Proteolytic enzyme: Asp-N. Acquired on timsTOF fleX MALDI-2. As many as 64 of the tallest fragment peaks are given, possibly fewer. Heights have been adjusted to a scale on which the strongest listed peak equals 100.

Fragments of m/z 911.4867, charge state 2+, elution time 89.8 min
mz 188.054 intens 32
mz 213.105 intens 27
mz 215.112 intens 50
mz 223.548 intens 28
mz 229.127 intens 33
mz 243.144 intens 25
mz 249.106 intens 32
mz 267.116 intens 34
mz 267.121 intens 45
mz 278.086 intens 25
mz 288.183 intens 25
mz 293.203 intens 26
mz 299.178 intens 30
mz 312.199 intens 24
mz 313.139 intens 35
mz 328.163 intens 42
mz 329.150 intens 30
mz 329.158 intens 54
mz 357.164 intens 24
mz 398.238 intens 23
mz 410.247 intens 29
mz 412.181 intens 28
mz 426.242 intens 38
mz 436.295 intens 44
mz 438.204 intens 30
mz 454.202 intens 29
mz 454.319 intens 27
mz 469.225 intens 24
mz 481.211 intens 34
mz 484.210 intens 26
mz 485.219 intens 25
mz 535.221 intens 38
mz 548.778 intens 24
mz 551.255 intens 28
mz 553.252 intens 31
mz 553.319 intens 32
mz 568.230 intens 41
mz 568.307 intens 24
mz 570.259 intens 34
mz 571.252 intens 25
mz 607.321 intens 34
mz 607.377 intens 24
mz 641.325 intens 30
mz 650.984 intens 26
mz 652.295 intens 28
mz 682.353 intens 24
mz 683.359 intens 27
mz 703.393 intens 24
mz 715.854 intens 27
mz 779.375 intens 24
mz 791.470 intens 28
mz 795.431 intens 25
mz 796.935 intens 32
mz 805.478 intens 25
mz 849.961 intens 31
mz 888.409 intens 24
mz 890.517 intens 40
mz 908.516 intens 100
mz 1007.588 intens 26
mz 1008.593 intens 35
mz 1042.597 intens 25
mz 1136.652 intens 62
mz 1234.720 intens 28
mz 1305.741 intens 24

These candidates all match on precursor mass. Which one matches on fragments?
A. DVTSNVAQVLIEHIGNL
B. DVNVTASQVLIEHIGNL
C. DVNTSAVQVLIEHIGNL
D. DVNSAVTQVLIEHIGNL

C. Count the b and y ions that match: 6 for A, 6 for B, 8 for C and 6 for D.

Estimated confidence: 0.99
Annotated peaks: [(329.150, "b3"), (398.238, "y4-H2O"), (412.181, "b4-H2O"), (553.319, "y5"), (570.259, "b6-H2O"), (682.353, "y6"), (795.431, "y7"), (890.517, "y8-H2O"), (908.516, "y8"), (1007.588, "y9"), (1234.720, "y11"), (1305.741, "y12")]